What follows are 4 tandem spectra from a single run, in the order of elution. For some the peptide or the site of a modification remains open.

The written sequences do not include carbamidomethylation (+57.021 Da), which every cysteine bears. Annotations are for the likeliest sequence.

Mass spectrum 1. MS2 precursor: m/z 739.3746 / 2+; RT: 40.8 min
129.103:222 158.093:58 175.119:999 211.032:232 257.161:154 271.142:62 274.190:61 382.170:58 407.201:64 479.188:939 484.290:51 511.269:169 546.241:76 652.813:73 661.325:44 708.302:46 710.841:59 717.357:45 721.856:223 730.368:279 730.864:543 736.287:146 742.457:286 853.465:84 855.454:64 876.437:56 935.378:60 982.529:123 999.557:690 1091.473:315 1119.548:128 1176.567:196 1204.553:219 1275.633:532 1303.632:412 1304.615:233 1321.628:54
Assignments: [(175.12, "y_1+ +R"), (274.19, "y_2+ +V"), (742.46, "y_7+"), (999.56, "y_9+ +QE"), (1321.63, "y_12+ +NAD(+21.98)"), (661.33, "y_12++"), (271.14, "b_3+ +GVN"), (479.19, "b_5+ +AD(+21.98)"), (736.29, "b_7+ +QE"), (1091.47, "b_11+"), (1204.55, "b_12+ +I"), (1303.63, "b_13+ +V"), (158.09, "y_1-NH3+"), (257.16, "y_2-NH3+"), (484.29, "y_4-NH3+"), (982.53, "y_9-NH3+"), (1119.55, "y_10-NH3+"), (1304.62, "y_12-NH3+"), (652.81, "y_12-NH3++"), (129.10, "a_2+"), (1176.57, "a_12+"), (1275.63, "a_13+"), (730.37, "precursor-H2O++"), (730.86, "precursor-NH3++")]
Shortlist: {"GVNADQEAGINIVR with a sodium ion in place of a proton (+21.982 Da); the site is not settled": "90%"}
Source protein: Chaperonin GroEL (groEL, P0CB35)
Neutral mass: 1476.735 Da

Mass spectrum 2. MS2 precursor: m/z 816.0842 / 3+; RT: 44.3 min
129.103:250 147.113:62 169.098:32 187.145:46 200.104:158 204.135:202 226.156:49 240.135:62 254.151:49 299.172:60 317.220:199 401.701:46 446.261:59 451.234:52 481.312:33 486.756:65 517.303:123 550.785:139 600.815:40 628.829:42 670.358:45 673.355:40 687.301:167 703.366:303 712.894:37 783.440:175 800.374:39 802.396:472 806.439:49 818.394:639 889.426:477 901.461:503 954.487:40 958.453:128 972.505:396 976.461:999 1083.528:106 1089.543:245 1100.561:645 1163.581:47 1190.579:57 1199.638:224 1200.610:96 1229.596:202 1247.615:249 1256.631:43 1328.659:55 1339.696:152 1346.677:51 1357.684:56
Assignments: [(147.11, "y_1+ +K"), (204.14, "y_2+ +G"), (317.22, "y_3+ +I"), (446.26, "y_4+ +E"), (517.30, "y_5+ +A"), (703.37, "y_7+ +GE"), (818.39, "y_8+ +N(+0.98)"), (889.43, "y_9+ +A"), (976.46, "y_10+ +S"), (1089.54, "y_11+ +I"), (1190.58, "y_12+ +T"), (1247.62, "y_13+ +G"), (1346.68, "y_14+ +V"), (673.36, "b_6+"), (802.40, "b_7+ +E"), (401.70, "b_7++"), (901.46, "b_8+ +V"), (451.23, "b_8++"), (972.51, "b_9+ +A"), (486.76, "b_9++"), (1100.56, "b_10+ +Q"), (550.79, "b_10++"), (1199.64, "b_11+ +V"), (1256.63, "b_12+ +G"), (628.83, "b_12++"), (1357.68, "b_13+ +T"), (129.10, "y_1-H2O+"), (800.37, "y_8-H2O+"), (958.45, "y_10-H2O+"), (1229.60, "y_13-H2O+"), (1328.66, "y_14-H2O+"), (954.49, "b_9-H2O+"), (1083.53, "b_10-NH3+"), (1339.70, "b_13-H2O+"), (670.36, "b_13-H2O++"), (200.10, "internal AQ"), (299.17, "internal VAQ")]
Shortlist: {"KINTSEEVAQVGTISAN(+0.98)GEAEIGK": "99%"}
Modifications: deamidation on N17
Formula: C102H172N28O41
Calculated monoisotopic mass: 2445.2235 Da
Source protein: Chaperonin GroEL (groEL, P0CB35)
Neutral mass: 2445.231 Da
Order taken from the database: K1-E6, G18-E19

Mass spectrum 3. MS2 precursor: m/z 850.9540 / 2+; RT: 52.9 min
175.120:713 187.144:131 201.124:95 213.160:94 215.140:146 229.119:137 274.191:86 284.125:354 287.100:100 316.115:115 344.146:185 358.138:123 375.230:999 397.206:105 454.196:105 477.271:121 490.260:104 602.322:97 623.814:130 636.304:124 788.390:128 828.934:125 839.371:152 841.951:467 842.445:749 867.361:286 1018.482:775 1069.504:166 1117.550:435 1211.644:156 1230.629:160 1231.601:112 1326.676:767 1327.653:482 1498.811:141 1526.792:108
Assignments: no ion series assigned
Shortlist: no peptide assigned
Neutral mass: 1699.893 Da

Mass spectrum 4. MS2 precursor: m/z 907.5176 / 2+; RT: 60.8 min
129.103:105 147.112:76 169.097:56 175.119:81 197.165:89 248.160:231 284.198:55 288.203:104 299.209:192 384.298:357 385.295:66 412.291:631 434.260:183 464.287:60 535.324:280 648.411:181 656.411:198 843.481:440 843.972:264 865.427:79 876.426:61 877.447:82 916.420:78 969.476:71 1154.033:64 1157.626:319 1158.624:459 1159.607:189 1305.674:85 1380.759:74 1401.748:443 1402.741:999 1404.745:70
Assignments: [(147.11, "y_1+ +K"), (248.16, "y_2+ +T"), (434.26, "y_4+ +SV"), (876.43, "y_8+"), (1157.63, "y_11+ +PAI"), (1401.75, "y_13+ +PF"), (299.21, "b_3+ +KGL"), (412.29, "b_4+ +L"), (656.41, "b_6+ +PF"), (129.10, "y_1-H2O+"), (169.10, "b_2-NH3+"), (384.30, "a_4+"), (284.20, "internal GLL"), (1158.62, "y_11+ M+1"), (1402.74, "y_13+ M+1")]
Shortlist: {"KGLLPFPAINVNDSVTK as its M+1 isotope": "90%"}
Modifications: none
Formula: C83H137N21O24
Calculated monoisotopic mass: 1812.0145 Da
Source protein: Adenosylhomocysteinase (ahcY, Q57AG3)
Neutral mass: 1813.021 Da (M+1 peak)
Order taken from the database: K1-L3, P5-F6, P7-I9, N10-D13, S14-V15

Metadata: Sample from Brucella abortus. The sample: strain: 104-M; material: cells. Enzyme used for proteolysis: trypsin. These spectra were measured on Q Exactive.